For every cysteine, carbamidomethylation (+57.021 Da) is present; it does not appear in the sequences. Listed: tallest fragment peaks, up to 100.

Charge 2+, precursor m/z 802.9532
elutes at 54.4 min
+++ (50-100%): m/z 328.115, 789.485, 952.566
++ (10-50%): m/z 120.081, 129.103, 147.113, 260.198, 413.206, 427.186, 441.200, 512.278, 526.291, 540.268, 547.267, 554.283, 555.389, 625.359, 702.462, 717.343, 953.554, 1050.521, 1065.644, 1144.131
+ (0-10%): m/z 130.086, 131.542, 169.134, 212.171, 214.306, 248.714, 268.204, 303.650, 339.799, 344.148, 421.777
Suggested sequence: VPDDLLYSFPVVIK (secure)
Molecular formula: C78H121N15O21
Calculated monoisotopic mass: 1603.8861 Da
Mass error: +3.6 ppm
Explained intensity: 75%
Bond coverage: 8 of 13
Organism: Homo sapiens
Measured neutral mass: 1603.892 Da
Fragment matches: y1 (147.113) | y2 (260.198) | y5 (555.389) | y6 (702.462) | y7 (789.485) | y8 (952.566) | y9 (1065.644) | b4 (427.186) | b5 (540.268) | b9 (1050.521) | y1-H2O (129.103) | y1-NH3 (130.086) | a2 (169.134) | a5 (512.278) | PDD internal (328.115) | DDL internal (344.148) | PDDL internal (441.200) | PDDLL internal (554.283) | imm(F) (120.081)

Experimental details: The sample was obtained from Homo sapiens. The fragmentation method was HCD.